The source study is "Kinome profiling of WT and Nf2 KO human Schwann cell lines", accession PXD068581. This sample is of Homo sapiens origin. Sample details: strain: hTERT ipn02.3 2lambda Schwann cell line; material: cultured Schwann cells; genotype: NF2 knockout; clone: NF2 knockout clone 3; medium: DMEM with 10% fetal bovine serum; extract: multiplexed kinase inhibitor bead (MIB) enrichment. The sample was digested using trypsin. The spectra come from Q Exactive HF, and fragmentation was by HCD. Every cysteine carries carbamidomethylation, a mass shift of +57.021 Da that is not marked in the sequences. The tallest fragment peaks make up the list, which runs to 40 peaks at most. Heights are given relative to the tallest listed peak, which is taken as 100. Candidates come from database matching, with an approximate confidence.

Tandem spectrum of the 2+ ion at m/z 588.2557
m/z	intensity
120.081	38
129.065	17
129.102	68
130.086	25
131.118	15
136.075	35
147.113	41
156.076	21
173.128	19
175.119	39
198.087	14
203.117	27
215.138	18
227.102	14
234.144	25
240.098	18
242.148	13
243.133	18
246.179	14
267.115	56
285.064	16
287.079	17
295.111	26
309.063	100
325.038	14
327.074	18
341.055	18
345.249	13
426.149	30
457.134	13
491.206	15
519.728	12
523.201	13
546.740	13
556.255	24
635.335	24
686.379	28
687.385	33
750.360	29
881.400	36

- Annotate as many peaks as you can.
  147.113 → y1
234.144 → y2
635.335 → y7
750.360 → y8
881.400 → y9
295.111 → b2
426.149 → b3
129.102 → y1-H2O
130.086 → y1-NH3
267.115 → a2
556.255 → precursor-CH4SO^2
120.081 → F immonium

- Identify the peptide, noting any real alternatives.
    M(ox)FMDSAGSVSK (99%)

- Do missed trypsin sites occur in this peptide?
  Zero.

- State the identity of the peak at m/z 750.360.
  Identity of m/z 750.360: y8 - the last 8 residues (DSAGSVSK), charge 1+.